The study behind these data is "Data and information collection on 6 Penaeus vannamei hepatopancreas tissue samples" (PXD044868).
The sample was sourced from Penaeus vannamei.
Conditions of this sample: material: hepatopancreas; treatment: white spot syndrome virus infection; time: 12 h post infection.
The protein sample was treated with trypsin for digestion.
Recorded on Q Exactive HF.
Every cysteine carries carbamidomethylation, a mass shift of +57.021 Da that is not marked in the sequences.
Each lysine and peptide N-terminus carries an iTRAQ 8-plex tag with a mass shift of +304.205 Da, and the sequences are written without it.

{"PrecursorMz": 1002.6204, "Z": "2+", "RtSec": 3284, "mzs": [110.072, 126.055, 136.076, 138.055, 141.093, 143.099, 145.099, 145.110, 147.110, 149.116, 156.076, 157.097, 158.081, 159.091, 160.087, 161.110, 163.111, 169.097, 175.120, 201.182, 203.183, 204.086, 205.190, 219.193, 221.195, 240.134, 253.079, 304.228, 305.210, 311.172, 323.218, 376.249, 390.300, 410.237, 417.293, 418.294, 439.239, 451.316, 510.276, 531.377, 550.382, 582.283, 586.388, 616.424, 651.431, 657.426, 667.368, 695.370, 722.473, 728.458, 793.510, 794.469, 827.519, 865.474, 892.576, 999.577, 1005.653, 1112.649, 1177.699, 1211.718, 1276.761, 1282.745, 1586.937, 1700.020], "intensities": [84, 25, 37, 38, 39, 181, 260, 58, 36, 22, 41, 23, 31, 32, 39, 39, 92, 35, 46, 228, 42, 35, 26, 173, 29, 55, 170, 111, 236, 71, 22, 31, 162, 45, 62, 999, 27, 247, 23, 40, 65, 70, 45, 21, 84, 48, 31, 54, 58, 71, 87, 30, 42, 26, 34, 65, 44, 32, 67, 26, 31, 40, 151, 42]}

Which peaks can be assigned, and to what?
- y1 +K, 451.32
- y2 +V, 550.38
- y3 +T, 651.43
- y4 +A, 722.47
- y5 +A, 793.51
- y6 +V, 892.58
- y7 +I, 1005.65
- y9 +GD, 1177.70
- y10 +V, 1276.76
- y14, 1586.94
- b1 +L, 418.29
- b3 +PA, 586.39
- b4 +A, 657.43
- b5 +A, 728.46
- b6 +V, 827.52
- b8 +GD, 999.58
- b9 +I, 1112.65
- b10 +V, 1211.72
- b11 +A, 1282.75
- a1, 390.30
- int(VG), 157.10
- int(PA), 169.10
- int(PAA), 240.13
- int(PAAA), 311.17
- int(PAAAV), 410.24
- whole tag, 305.21

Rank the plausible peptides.
LPAAAVGDIVAATVK, 99%

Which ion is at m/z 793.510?
The signal at m/z 793.510 corresponds to y5, namely the last 5 residues (AATVK), charge 1+.

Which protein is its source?
Large ribosomal subunit protein uL14 (C7M84_003874, A0A423TLX9), residues 192 to 206.

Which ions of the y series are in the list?
y1, y2, y3, y4, y5, y6, y7, y9, y10 and y14.